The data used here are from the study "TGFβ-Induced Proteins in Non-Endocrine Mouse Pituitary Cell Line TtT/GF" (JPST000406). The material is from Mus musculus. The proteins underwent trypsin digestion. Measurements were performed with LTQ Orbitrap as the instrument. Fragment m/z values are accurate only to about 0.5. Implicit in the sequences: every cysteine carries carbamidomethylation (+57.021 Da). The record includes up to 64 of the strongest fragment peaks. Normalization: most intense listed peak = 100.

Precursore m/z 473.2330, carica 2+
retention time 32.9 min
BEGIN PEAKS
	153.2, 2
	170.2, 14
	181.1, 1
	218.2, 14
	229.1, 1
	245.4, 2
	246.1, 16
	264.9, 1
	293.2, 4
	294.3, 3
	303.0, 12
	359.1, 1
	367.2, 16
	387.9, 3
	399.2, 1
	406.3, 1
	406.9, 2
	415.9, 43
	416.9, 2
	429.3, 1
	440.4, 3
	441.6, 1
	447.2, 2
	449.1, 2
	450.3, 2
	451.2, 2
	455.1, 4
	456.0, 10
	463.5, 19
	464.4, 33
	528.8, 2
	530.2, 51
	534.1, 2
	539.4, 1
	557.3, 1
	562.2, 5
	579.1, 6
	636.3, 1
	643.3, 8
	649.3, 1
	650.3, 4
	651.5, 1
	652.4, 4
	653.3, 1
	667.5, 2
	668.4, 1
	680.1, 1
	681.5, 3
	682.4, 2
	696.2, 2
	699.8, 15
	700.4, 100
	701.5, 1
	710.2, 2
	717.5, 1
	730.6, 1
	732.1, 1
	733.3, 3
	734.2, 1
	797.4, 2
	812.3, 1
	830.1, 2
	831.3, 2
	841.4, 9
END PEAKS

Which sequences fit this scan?
NMGLYGER(+6.02)
Confidence: near certain, 99%

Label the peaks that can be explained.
{"700.4": "y_6", "530.2": "y_4", "464.4": "precursor-H2O^2", "246.1": "b_2", "367.2": "y_3", "303.0": "b_3", "643.3": "y_5", "579.1": "b_5", "562.2": "b_5-NH3", "701.5": "y_6 M+1"}

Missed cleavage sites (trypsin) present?
It has none.

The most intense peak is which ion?
The ion y_6 accounts for m/z 700.4: the last 6 residues (GLYGER), charge 1+.

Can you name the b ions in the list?
b2, b3 and b5.